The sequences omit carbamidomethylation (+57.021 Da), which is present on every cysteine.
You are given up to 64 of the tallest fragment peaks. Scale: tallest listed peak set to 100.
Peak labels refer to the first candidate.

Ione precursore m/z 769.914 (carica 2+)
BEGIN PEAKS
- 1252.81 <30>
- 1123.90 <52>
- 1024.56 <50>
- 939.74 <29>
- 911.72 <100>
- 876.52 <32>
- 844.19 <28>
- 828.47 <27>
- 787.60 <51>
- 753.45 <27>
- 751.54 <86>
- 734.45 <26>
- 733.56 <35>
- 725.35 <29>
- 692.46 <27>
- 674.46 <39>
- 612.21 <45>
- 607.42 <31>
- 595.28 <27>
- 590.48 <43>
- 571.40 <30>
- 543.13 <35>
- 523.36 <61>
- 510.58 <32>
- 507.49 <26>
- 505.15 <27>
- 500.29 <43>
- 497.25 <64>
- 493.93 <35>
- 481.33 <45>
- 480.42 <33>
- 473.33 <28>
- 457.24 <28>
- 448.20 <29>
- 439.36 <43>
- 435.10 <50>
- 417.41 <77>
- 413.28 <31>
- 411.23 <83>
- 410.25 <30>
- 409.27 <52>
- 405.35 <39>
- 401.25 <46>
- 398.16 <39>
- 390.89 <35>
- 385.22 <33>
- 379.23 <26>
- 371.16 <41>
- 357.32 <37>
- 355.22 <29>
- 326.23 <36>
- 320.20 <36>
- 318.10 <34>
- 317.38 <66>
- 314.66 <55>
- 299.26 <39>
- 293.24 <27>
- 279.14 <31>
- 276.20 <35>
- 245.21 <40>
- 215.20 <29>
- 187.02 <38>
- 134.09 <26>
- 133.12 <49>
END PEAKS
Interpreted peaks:
ion	m/z
y3	317.38
y5	473.33
y8	911.72
y9	1024.56
y10	1123.90
y11	1252.81
Interpretation: GTAGEVIYQFVGGLK, 0.90
PTMs: none
Chemical formula: C71H111N17O21
Calculated monoisotopic mass: 1537.8140 Da
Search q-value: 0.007
From protein: Inosine-5'-monophosphate dehydrogenase (guaB, Q9RT87)

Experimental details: Digestion enzyme: trypsin. How were the ions fragmented? By HCD. Fragment masses are of low resolution, good to about 0.5 m/z.